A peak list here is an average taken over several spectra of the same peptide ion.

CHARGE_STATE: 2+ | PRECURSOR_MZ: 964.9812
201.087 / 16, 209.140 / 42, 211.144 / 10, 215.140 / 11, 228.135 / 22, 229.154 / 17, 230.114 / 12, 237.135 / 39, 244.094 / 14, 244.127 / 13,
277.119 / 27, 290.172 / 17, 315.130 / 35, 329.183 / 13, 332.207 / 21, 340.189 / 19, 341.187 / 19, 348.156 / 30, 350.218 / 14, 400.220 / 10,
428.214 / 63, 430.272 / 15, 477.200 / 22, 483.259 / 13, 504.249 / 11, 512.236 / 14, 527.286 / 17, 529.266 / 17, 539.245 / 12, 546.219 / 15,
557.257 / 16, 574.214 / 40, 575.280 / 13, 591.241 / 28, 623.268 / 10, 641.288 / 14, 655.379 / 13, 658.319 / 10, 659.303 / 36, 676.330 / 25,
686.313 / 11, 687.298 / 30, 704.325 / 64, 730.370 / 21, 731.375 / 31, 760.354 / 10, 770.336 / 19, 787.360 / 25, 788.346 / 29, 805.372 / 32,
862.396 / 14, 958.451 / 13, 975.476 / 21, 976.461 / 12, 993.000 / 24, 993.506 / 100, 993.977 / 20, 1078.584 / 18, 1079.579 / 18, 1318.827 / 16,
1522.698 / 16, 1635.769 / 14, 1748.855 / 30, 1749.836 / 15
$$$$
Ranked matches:
  HVLLADETVC[Phospho]IGPAPSVK | 60%
Peak annotations:
209.140,a_2+
229.154,y_2-NH3+
237.135,b_2+
332.207,b_3-H2O+
350.218,b_3+
430.272,y_4+
655.379,y_7+

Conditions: Derived from Escherichia coli. Fragmentation: HCD.